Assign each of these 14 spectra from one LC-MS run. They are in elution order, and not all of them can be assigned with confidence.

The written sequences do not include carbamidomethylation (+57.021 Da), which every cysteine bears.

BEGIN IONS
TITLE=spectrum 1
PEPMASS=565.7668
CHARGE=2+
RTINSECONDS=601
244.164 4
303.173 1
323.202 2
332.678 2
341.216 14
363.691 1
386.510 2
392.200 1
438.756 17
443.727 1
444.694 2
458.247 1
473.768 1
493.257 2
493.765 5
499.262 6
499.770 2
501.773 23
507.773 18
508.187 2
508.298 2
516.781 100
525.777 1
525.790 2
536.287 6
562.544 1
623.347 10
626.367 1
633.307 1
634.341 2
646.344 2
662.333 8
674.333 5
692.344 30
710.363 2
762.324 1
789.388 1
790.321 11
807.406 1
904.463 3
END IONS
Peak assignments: 244.164 (y2 +PK); 341.216 (y3 +P); 623.347 (y6 +PGQ); 438.756 (y8++ +PR); 508.187 (b4); 790.321 (b7 +PGQ); 692.344 (b7-H3PO4); 789.388 (b8-H3PO4); 443.727 (b9-H3PO4++); 762.324 (a7); 516.781 (precursor-H3PO4++); 536.287 (int. PRPGQ)
Top candidate: SS[Phospho]PRPGQPPK
Estimated probability: 80%
Other candidates: S[Phospho]SPRPGQPPK (confidence 20%)
Too few site-determining ions to place the modification firmly.

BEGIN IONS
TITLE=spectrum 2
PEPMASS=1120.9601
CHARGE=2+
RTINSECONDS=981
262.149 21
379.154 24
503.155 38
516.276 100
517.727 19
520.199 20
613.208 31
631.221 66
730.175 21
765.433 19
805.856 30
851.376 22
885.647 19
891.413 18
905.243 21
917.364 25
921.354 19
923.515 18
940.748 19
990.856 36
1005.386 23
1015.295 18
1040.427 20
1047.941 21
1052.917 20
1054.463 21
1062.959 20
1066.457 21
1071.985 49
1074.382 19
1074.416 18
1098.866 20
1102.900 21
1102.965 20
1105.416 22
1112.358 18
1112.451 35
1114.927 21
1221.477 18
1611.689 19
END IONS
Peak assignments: 516.276 (y5); 851.376 (y8 +S[Phospho]PA); 1066.457 (y10 +QS); 805.856 (y16++); 503.155 (b4); 631.221 (b5 +Q); 1074.416 (b10); 1047.941 (y20-NH3++); 613.208 (b5-H2O); 1071.985 (precursor-H3PO4++); 1112.451 (precursor-NH3++)
Top candidate: EEEDQPSTSATQSS[Phospho]PAPGQSK
Estimated probability: 80%
Other candidates: EEEDQPSTSATQS[Phospho]SPAPGQSK (confidence 5%)
Too few site-determining ions to place the modification firmly.

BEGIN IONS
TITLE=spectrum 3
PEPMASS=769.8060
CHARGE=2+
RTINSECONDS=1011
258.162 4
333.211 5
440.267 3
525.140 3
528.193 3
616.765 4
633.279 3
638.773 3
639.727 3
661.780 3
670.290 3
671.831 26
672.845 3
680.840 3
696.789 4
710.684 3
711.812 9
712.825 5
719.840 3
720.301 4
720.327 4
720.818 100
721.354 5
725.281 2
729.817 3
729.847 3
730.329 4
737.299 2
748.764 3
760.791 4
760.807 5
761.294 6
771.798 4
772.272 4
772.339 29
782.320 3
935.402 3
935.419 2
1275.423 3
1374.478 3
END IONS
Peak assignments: 333.211 (y3 +SVK); 440.267 (b4-H3PO4); 1275.423 (b10-H2O); 1374.478 (b11-H2O); 720.818 (precursor-H3PO4++); 760.807 (precursor-H2O++); 761.294 (precursor-NH3++)
Top candidate: RTLS[Phospho]NES[Phospho]EESVK
Estimated probability: 45%
Other candidates: RT[Phospho]LSNES[Phospho]EESVK (confidence 10%)
Too few site-determining ions to place the modification firmly.

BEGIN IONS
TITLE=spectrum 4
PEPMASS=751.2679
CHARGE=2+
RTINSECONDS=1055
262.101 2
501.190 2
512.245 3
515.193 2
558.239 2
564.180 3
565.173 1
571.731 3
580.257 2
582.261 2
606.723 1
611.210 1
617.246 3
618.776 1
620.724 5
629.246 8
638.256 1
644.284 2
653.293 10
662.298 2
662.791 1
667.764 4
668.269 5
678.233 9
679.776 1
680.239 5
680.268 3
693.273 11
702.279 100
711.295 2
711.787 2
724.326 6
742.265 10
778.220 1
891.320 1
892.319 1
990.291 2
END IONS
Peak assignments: 262.101 (y2 +DQ); 512.245 (y4 +HL); 724.326 (y6 +PD); 891.320 (y7 +S[Phospho]); 617.246 (y10++ +GRE); 667.764 (y11++ +T); 611.210 (b5); 778.220 (b6 +S[Phospho]); 990.291 (b8 +PD); 564.180 (b9++ +H); 620.724 (b10++ +L); 678.233 (b11++ +D); 618.776 (y11-H3PO4++); 680.239 (b6-H3PO4); 892.319 (b8-H3PO4); 515.193 (b9-H3PO4++); 571.731 (b10-H3PO4++); 629.246 (b11-H3PO4++); 702.279 (precursor-H3PO4++); 742.265 (precursor-H2O++); 668.269 (y11++ M+1)
Top candidate: S[Phospho]TGRES[Phospho]PDHLDQ
Estimated probability: 95%
Other candidates: none found
Modifications: phosphorylation on S1 and phosphorylation on S6

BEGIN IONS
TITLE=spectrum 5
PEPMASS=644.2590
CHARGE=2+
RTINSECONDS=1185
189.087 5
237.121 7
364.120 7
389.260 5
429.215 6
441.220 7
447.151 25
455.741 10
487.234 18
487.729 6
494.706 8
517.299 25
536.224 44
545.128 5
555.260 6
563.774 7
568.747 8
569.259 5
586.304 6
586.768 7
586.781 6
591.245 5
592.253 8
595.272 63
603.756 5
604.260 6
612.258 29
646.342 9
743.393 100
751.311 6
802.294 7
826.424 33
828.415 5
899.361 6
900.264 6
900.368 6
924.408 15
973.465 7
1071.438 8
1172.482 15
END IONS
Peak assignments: 517.299 (y4); 646.342 (y5 +E); 743.393 (y6 +P); 924.408 (y7 +T[Phospho]); 1071.438 (y8 +M[Oxidation]); 536.224 (y8++); 364.120 (b3 +SEM[Oxidation]); 545.128 (b4 +T[Phospho]); 900.264 (b7 +PEE); 826.424 (y7-H3PO4); 973.465 (y8-H3PO4); 487.234 (y8-H3PO4++); 447.151 (b4-H3PO4); 802.294 (b7-H3PO4); 189.087 (a2); 595.272 (precursor-H3PO4++); 612.258 (precursor-CH4SO++)
Top candidate: SEM[Oxidation]T[Phospho]PEELQK
Estimated probability: 99%
Other candidates: none found
Modifications: oxidation on M3 and phosphorylation on T4

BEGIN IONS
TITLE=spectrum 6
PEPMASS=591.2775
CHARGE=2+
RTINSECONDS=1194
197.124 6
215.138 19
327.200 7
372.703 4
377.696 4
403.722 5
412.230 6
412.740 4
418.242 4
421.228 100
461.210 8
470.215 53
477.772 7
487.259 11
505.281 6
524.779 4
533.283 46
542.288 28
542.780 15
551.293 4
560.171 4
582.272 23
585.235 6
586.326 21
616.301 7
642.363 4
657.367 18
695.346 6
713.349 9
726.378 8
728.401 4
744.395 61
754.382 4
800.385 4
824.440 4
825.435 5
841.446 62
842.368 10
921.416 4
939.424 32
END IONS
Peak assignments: 418.242 (y3 +RDK); 585.235 (y4 +S[Phospho]); 842.368 (y7 +SAV); 939.424 (y8 +P); 470.215 (y8++); 487.259 (y4-H3PO4); 586.326 (y5-H3PO4); 657.367 (y6-H3PO4); 744.395 (y7-H3PO4); 372.703 (y7-H3PO4++); 841.446 (y8-H3PO4); 921.416 (y8-H2O); 421.228 (y8-H3PO4++); 461.210 (y8-H2O++); 477.772 (y9-H3PO4++); 215.138 (a2); 542.288 (precursor-H3PO4++); 582.272 (precursor-H2O++)
Top candidate: ELPSAVS[Phospho]RDK
Estimated probability: 99%
Other candidates: none found
Modifications: phosphorylation on S7

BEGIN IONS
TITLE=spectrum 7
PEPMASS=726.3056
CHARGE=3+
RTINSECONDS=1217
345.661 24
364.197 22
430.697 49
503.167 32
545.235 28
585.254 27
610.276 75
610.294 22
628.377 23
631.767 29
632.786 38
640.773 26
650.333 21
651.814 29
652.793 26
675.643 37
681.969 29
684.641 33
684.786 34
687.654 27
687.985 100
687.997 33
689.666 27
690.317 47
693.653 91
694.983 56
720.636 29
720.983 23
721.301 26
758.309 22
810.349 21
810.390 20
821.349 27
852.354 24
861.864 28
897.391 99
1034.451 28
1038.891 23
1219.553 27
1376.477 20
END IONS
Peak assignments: 650.333 (y6); 897.391 (y8 +SC); 1219.553 (y11 +PPQ); 610.294 (y11++); 690.317 (b6); 345.661 (b6++); 640.773 (b11++); 651.814 (y12-H2O++); 852.354 (y15-H2O++); 430.697 (b8-H3PO4++); 631.767 (b11-H2O++); 693.653 (precursor-H3PO4+++); 720.636 (precursor-NH3+++)
Top candidate: [Gln->pyro-Glu]-QSEKPHS[Phospho]TPPQSCTSDLSK
Estimated probability: 30%
Other candidates: [Gln->pyro-Glu]-QSEKPHST[Phospho]PPQSCTSDLSK (confidence 30%)
Too few site-determining ions to place the modification firmly.

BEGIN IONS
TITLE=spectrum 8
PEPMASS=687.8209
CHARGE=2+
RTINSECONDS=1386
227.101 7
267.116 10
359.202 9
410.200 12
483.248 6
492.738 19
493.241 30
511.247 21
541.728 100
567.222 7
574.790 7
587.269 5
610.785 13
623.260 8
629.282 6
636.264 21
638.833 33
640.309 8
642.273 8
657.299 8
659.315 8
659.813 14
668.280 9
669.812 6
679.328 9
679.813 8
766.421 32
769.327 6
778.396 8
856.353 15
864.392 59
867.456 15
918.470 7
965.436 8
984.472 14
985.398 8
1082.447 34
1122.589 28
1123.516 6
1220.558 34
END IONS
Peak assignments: 359.202 (y3 +PSR); 668.280 (y6 +AAS[Phospho]); 864.392 (y8 +PV); 965.436 (y9 +T); 1123.516 (y11 +GT); 1220.558 (y12 +P); 610.785 (y12++); 659.315 (y13++ +P); 410.200 (b5); 511.247 (b6 +T); 778.396 (b9 +PVA); 766.421 (y8-H3PO4); 867.456 (y9-H3PO4); 1122.589 (y12-H3PO4); 493.241 (b6-H2O); 918.470 (b11-H3PO4); 638.833 (precursor-H3PO4++)
Top candidate: GPPGTTPVAAS[Phospho]PSR
Estimated probability: 98%
Other candidates: none found
Modifications: phosphorylation on S11

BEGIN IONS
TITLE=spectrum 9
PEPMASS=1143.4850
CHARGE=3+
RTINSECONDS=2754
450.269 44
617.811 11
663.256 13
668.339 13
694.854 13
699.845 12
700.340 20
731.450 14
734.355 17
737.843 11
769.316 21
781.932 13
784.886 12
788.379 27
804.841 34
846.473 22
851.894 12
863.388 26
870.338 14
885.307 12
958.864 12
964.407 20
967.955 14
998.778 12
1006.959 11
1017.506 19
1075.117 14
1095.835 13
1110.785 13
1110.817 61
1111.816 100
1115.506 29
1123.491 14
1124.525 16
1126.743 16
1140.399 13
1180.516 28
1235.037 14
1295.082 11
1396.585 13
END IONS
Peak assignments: 734.355 (y6); 863.388 (y7 +E); 1123.491 (y9 +EM); 1180.516 (y10 +G); 1396.585 (y12 +SE); 450.269 (b5); 731.450 (b8 +PIA); 846.473 (b9 +D); 1110.817 (precursor-H3PO4+++)
Top candidate: LPPAAPIADSENNNSTMAS[Phospho]ASEGEMECGQELK
Estimated probability: 55%
Other candidates: LPPAAPIADSENNNS[Phospho]TMASASEGEMECGQELK (confidence 15%); LPPAAPIADSENNNST[Phospho]MASASEGEMECGQELK (confidence 10%); LPPAAPIADS[Phospho]ENNNSTMASASEGEMECGQELK (confidence 5%)
Too few site-determining ions to place the modification firmly.

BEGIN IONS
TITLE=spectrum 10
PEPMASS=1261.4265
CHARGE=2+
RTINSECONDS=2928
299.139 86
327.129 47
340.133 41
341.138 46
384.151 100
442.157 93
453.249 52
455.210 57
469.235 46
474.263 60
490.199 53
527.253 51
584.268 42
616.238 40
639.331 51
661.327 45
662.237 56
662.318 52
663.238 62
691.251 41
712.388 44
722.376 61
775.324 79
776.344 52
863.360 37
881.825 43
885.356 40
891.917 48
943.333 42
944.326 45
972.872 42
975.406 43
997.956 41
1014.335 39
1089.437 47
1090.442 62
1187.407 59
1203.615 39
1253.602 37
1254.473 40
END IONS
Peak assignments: 661.327 (y5); 776.344 (y6 +D); 943.333 (y7 +S[Phospho]); 1187.407 (y9 +DE); 384.151 (b3 +GYY); 662.237 (b5 +YD); 775.324 (b6 +L); 1089.437 (y9-H3PO4); 881.825 (y14-H3PO4++); 442.157 (int. YYD); 1090.442 (y9-H3PO4 M+1)
Top candidate: GYYYDLDDS[Phospho]YDES[Phospho]DEEEVR
Estimated probability: 60%
Other candidates: GYYYDLDDSY[Phospho]DES[Phospho]DEEEVR (confidence 20%); GYYYDLDDS[Phospho]Y[Phospho]DESDEEEVR (confidence 5%)
Too few site-determining ions to place the modification firmly.

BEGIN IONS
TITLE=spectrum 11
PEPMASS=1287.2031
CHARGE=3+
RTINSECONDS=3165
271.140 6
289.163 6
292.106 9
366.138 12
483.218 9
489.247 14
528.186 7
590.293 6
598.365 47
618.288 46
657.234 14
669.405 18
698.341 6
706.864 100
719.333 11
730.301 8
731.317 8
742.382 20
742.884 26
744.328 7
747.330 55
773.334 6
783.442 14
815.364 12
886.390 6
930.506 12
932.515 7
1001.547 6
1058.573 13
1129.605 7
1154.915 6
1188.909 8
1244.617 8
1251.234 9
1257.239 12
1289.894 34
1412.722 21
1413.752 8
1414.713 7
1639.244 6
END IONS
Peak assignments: 289.163 (y2 +NR); 598.365 (y5 +PVI); 669.405 (y6 +A); 783.442 (y7 +N); 930.506 (y8 +F); 1001.547 (y9 +A); 1058.573 (y10 +G); 1129.605 (y11 +A); 1244.617 (y12 +D); 1412.722 (y14 +PA); 706.864 (y14++); 742.382 (y15++ +A); 271.140 (b3 +GVN); 489.247 (b5 +FA); 618.288 (b6 +E); 747.330 (b7 +E); 698.341 (y14-NH3++); 730.301 (b7-NH3); 590.293 (a6); 719.333 (a7); 483.218 (int. PADAGA); 742.884 (y15++ M+1)
Top candidate: GVNFAEEPM[Oxidation]QS[Phospho]DSEDGEEEEAAPADAGAFNAPVINR
Estimated probability: 45%
Other candidates: GVNFAEEPM[Oxidation]QSDS[Phospho]EDGEEEEAAPADAGAFNAPVINR (confidence 40%)
Too few site-determining ions to place the modification firmly.

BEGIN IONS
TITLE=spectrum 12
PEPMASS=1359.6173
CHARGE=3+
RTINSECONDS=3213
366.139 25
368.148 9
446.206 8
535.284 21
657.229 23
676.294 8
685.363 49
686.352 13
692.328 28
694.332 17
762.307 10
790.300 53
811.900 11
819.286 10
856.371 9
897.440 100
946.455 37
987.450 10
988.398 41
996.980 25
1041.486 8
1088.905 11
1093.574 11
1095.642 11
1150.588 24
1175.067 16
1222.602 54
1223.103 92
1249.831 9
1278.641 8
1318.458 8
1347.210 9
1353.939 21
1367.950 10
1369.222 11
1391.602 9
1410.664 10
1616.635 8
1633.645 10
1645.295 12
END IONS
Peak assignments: 685.363 (y6); 897.440 (y8 +PD); 1093.574 (y10 +PV); 1150.588 (y11 +G); 1278.641 (y13 +GA); 811.900 (y16++ +SQE); 946.455 (y19++ +PTA); 996.980 (y20++ +T); 1222.602 (y25++); 790.300 (b7); 988.398 (b9 +PT); 1633.645 (b15); 692.328 (b7-H3PO4); 1616.635 (b15-NH3); 762.307 (a7); 1353.939 (precursor-NH3+++); 1223.103 (y25++ M+1)
Top candidate: GPES[Phospho]PELPTPSENSMPPGLSTPTASQEGAGPVPDPSQPTR
Estimated probability: 85%
Other candidates: none found
Modifications: phosphorylation on S4

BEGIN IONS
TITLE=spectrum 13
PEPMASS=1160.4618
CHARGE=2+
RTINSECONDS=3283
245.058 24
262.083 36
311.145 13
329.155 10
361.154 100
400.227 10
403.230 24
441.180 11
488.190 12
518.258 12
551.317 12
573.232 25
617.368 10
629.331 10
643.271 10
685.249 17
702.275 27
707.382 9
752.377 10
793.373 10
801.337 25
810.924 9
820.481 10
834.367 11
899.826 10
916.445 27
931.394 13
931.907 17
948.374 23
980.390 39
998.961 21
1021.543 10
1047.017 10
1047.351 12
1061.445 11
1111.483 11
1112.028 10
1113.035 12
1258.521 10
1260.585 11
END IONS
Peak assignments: 403.230 (y3 +EVR); 518.258 (y4 +D); 980.390 (y16++); 262.083 (b2 +M[Oxidation]N); 361.154 (b3 +V); 948.374 (y8-H3PO4); 931.394 (y16-H3PO4++); 245.058 (b2-NH3); 441.180 (b4-NH3); 1111.483 (precursor-H3PO4++); 573.232 (int. PETMN); 702.275 (int. PETMNE)
Top candidate: M[Oxidation]NVPETMNEVLDMS[Phospho]DDEVR
Estimated probability: 90%
Other candidates: none found
Modifications: oxidation on M1 and phosphorylation on S14

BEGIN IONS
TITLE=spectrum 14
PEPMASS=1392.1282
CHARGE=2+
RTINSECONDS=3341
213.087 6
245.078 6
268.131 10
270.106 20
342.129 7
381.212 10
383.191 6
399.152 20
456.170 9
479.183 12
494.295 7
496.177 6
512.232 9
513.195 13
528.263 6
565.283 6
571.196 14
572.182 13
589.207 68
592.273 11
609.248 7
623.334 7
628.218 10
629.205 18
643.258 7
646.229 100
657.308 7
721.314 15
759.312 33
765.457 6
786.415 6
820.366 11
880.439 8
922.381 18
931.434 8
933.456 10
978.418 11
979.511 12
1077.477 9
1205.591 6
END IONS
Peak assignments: 589.207 (y5); 646.229 (y6 +G); 759.312 (y7 +L); 922.381 (y8 +Y); 479.183 (b4); 592.273 (b5 +L); 721.314 (b6 +E); 978.418 (b8 +QE); 1077.477 (b9 +V); 1205.591 (b10 +K); 931.434 (b16++); 571.196 (y5-H2O); 572.182 (y5-NH3); 628.218 (y6-H2O); 629.205 (y6-NH3); 268.131 (b3-H3PO4); 381.212 (b4-H3PO4); 494.295 (b5-H3PO4); 623.334 (b6-H3PO4); 880.439 (b8-H3PO4); 979.511 (b9-H3PO4); 213.087 (int. PD); 245.078 (int. DE); 270.106 (int. GPD); 342.129 (int. PDE); 383.191 (int. LGPD); 399.152 (int. GPDE); 456.170 (int. PDEN); 528.263 (int. PSTEL); 657.308 (int. PSTELE)
Top candidate: T[Phospho]PSLLEQEVKPSTELEYLGPDEND
Estimated probability: 65%
Other candidates: TPS[Phospho]LLEQEVKPSTELEYLGPDEND (confidence 25%)
Too few site-determining ions to place the modification firmly.

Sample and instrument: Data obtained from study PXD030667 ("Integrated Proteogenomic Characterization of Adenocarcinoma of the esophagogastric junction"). Biological source: Homo sapiens. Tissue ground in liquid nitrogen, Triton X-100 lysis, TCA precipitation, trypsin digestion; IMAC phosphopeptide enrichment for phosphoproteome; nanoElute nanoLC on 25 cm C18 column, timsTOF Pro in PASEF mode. The proteins were cleaved with trypsin.